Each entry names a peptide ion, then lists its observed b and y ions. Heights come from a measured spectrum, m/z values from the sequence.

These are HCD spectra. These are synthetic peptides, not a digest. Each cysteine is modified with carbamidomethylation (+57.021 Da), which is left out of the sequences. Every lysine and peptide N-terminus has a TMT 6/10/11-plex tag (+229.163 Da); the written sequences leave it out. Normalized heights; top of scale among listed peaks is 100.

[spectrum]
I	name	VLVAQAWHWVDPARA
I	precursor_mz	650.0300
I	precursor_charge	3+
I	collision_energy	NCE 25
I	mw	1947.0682
329.239:3 [b1+]
414.246:100 [y4+]
442.323:4 [b2+]
476.243:24 [y8++]
529.273:9 [y5+]
541.391:5 [b3+]
567.835:44 [b8++]
569.283:4 [y9++]
604.802:4 [y10++]
612.428:4 [b4+]
628.341:22 [y6+]
660.874:24 [b9++]
710.409:9 [b10++]
740.487:9 [b5+]
767.922:77 [b11++]
811.524:20 [b6+]
814.421:35 [y7+]
951.480:11 [y8+]
997.603:15 [b7+]
1137.559:2 [y9+]

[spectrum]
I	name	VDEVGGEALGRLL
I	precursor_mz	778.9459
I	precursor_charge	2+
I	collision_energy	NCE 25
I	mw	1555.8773
245.186:9 [y2+]
329.239:41 [b1+]
401.287:4 [y3+]
443.261:5 [y9++]
444.266:100 [b2+]
458.309:12 [y4+]
571.393:3 [y5+]
573.308:28 [b3+]
642.430:39 [y6+]
656.857:79 [b11++]
672.377:21 [b4+]
713.399:53 [b12++]
729.398:5 [b5+]
828.494:5 [y8+]
885.515:14 [y9+]
915.462:21 [b7+]
984.584:14 [y10+]
986.499:10 [b8+]
1099.583:4 [b9+]
1113.626:34 [y11+]
1228.653:15 [y12+]

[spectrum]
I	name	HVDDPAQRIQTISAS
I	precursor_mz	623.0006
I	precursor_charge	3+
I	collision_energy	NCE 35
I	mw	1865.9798
106.050:21 [y1+]
177.087:20 [y2+]
233.652:2 [b2++]
264.119:8 [y3+]
291.166:13 [b3++]
348.679:44 [b4++]
367.229:21 [b1+]
397.206:20 [b5++]
432.724:6 [b6++]
466.298:9 [b2+]
496.754:2 [b7++]
574.804:14 [b8++]
581.324:28 [b3+]
631.346:13 [b9++]
695.375:51 [b10++]
696.351:100 [b4+]
745.899:72 [b11++]
802.441:22 [b12++]
845.957:23 [b13++]
864.441:3 [b6+]
875.495:1 [y8+]
992.500:1 [b7+]
1003.553:2 [y9+]

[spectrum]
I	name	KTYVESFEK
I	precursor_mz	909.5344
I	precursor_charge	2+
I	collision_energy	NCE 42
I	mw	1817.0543
376.276:100 [y1+]
475.807:4 [b4++]
505.318:34 [y2+]
540.329:11 [b5++]
583.845:7 [b6++]
587.428:98 [b1+]
652.387:21 [y3+]
688.476:43 [b2+]
739.419:36 [y4+]
851.539:50 [b3+]
868.461:20 [y5+]
950.608:25 [b4+]
967.530:7 [y6+]
1079.650:32 [b5+]
1130.593:14 [y7+]
1166.682:16 [b6+]
1231.641:13 [y8+]
1313.751:7 [b7+]
1442.793:7 [b8+]